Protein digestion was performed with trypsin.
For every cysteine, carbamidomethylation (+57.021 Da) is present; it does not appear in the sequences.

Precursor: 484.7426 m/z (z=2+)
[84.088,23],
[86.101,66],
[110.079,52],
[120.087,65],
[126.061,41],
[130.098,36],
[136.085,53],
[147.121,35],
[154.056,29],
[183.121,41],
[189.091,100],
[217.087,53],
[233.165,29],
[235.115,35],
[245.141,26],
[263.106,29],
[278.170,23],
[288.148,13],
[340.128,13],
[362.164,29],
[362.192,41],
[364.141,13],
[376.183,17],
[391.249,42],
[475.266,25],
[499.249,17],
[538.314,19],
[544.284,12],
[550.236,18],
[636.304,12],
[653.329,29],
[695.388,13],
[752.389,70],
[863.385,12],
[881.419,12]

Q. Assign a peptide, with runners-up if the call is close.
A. SEVDFLMK - 0.99

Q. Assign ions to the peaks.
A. [(189.091, "a2"), (752.389, "y6"), (217.087, "b2"), (391.249, "y3"), (653.329, "y5"), (538.314, "y4"), (376.183, "DFL internal"), (288.148, "a3"), (636.304, "y5-NH3"), (881.419, "y7")]

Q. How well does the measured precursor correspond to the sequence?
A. m/z calculated: 484.7415. Resulting error: +2.2 ppm.

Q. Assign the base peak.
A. That's a2 at m/z 189.091, in other words the first 2 residues (SE), charge 1+, minus CO.

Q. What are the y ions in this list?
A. y3, y4, y5, y6 and y7.